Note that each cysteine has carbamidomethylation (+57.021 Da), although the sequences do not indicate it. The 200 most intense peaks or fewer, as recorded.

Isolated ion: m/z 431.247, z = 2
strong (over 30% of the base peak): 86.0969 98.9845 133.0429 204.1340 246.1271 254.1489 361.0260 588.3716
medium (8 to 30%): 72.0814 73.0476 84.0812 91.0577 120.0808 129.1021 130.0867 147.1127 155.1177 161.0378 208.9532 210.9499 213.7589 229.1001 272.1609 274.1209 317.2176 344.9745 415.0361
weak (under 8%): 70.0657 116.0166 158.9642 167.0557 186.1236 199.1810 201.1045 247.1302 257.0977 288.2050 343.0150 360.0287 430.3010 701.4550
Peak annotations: 147.1127 -> y1 +K | 204.1340 -> y2 +G | 317.2176 -> y3 +L | 588.3716 -> y6 +GTL | 701.4550 -> y7 +L | 274.1209 -> b2 +CL | 129.1021 -> y1-H2O | 130.0867 -> y1-NH3 | 186.1236 -> y2-H2O | 133.0429 -> a1 | 246.1271 -> a2 | 254.1489 -> int(LGT-H2O) | 272.1609 -> int(LGT) | 84.0812 -> immonium K-NH3 | 86.0969 -> immonium L/I | 247.1302 -> a2 13C
Candidate: CLGTLLGK (confident)
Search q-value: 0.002
Protein match: phosphoglycerate dehydrogenase (DPMN_057570, A0A9D4C0G7)

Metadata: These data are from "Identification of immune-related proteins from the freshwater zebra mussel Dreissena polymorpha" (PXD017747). The sample was taken from Dreissena polymorpha. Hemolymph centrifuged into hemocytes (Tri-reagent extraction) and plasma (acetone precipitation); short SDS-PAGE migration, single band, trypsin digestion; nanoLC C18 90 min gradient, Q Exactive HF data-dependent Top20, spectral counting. The protease here was trypsin. The instrument in this experiment was Q Exactive HF.